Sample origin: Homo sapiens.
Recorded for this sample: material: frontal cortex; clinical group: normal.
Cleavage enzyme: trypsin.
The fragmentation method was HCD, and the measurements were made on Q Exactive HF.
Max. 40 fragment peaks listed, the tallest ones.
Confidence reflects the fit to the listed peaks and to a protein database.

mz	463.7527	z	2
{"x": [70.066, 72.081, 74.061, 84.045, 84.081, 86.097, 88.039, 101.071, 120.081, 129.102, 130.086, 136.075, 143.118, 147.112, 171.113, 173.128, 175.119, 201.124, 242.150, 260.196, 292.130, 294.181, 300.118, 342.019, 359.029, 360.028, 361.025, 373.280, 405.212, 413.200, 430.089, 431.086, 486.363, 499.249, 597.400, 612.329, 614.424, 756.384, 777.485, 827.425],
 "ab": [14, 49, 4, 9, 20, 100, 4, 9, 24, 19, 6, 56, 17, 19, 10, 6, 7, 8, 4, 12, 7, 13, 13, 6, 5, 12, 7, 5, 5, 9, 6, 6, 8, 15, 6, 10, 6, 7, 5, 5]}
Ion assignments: y1 147.11; y2 294.18; y6 756.38; y7 827.43; b2 171.11; y1-H2O 129.10; y1-NH3 130.09; y7-H2O++ 405.21; a2 143.12; int SI-CO 173.13; int SI 201.12; imm V 72.08; imm K-NH3 84.08; imm L/I 86.10; imm D 88.04; imm F 120.08
Likeliest peptide: VASIFDFK
Assignment confidence: very strong, 99%
Chemical formula: C45H67N9O12
Calculated mass: 925.4909 Da
Mass error: -0.1 ppm
Bond coverage: 4 of 7
Source protein: Ectonucleoside triphosphate diphosphohydrolase 3 (ENTPD3, O75355)
Residues: 338-345
Observed mass: 925.491 Da
Residues the ladder does not order: S3-D6